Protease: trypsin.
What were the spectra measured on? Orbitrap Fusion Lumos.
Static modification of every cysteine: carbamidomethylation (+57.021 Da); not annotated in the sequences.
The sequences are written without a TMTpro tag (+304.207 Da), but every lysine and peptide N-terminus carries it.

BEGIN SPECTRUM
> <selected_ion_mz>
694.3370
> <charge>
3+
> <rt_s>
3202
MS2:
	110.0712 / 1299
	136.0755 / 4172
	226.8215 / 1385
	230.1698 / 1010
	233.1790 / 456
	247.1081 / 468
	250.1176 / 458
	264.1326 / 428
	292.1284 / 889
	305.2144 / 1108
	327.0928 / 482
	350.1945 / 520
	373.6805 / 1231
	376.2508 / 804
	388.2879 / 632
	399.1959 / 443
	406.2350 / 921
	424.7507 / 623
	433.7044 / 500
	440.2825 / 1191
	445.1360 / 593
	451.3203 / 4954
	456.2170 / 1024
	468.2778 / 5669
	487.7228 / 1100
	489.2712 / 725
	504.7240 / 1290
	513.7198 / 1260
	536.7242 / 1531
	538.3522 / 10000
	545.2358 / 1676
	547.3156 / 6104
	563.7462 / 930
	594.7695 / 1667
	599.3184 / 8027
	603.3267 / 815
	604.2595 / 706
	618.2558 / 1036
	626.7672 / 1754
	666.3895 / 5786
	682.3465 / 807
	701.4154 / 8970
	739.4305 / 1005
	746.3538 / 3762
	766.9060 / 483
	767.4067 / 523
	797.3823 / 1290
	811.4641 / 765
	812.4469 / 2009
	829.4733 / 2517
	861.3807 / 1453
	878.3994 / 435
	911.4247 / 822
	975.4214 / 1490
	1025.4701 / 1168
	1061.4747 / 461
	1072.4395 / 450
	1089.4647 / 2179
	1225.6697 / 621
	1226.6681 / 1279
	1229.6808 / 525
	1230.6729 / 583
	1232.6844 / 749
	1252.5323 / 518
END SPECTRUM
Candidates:
#1 YMM[Oxidation]DNNYQYSK: 0.99
Elemental formula: C79[13C]14H139N17[15N]4O28S2; Calculated monoisotopic mass: 2079.9891 Da; Error: +0.0 ppm; Explained intensity: 59%; Cleavages seen: 10 of 10; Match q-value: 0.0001; Measured neutral mass: 2079.989 Da; Stretches of unproven order: none
Annotated peaks:
* 136.0755 = imm. Y
* 264.1326 = internal YQ-CO
* 292.1284 = internal YQ
* 305.2144 = cleaved tag
* 406.2350 = y4-H2O^2
* 440.2825 = a1
* 451.3203 = y1
* 468.2778 = b1
* 538.3522 = y2
* 599.3184 = b2
* 701.4154 = y3
* 746.3538 = b3
* 797.3823 = b4-CH4SO
* 811.4641 = y4-H2O
* 812.4469 = y4-NH3
* 829.4733 = y4
* 861.3807 = b4
* 911.4247 = b5-CH4SO
* 975.4214 = b5
* 1025.4701 = b6-CH4SO
* 1061.4747 = a6
* 1072.4395 = b6-NH3
* 1089.4647 = b6
* 1252.5323 = b7